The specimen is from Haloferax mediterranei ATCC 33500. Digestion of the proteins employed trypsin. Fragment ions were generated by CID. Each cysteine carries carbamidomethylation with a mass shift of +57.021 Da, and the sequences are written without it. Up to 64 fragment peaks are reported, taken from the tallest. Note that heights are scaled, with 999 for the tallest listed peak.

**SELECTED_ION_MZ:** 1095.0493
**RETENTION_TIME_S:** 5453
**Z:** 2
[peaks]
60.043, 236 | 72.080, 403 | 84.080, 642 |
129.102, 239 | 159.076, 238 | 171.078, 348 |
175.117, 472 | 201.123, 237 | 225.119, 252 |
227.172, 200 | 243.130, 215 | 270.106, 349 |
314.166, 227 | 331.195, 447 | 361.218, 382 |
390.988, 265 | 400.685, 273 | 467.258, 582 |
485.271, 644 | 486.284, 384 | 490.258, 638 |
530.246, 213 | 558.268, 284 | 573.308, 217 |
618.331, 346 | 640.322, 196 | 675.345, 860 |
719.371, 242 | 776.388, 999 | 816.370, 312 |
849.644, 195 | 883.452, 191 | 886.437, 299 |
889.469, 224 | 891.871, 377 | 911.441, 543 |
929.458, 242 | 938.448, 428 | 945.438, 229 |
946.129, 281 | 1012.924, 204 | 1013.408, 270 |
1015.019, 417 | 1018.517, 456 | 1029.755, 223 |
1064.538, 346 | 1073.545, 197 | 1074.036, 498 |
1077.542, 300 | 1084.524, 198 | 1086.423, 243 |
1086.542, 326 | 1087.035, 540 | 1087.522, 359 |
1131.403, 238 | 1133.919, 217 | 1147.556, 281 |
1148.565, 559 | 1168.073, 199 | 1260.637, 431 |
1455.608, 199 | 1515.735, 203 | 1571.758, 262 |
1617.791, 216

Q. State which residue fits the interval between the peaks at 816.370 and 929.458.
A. Gap of 113.088 observed, consistent with residue mass 113.084 for leucine or isoleucine (L/I).

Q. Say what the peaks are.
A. y1 (175.12); y3 (361.22); y4 (490.26); y5 (618.33); y6 (675.35); y7 (776.39); y8 (889.47); y9 (1018.52); y10 (1147.56); y11 (1260.64); y14 (1617.79); b2 (243.13); b3 (314.17); b4 (485.27); b7 (816.37); b8 (929.46); b14 (1571.76); b4-H2O (467.26); b8-H2O (911.44); prec-NH3^2 (1086.54); internal TG (159.08); internal IL (227.17); imm S (60.04); imm V (72.08); prec-NH3^2 M+1 (1087.04)

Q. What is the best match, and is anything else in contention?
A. ELAK(+43.01)SEDILEEITGQESVR
Match probability: 90%

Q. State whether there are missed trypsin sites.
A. No.

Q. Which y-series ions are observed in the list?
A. y1, y3, y4, y5, y6, y7, y8, y9, y10, y11 and y14.

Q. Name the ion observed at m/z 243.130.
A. The peak at m/z 243.130 comes from b2, that is, the first 2 residues (EL), charge 1+.

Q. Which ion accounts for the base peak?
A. Peak at m/z 776.388, assigned y7: the last 7 residues (TGQESVR), charge 1+.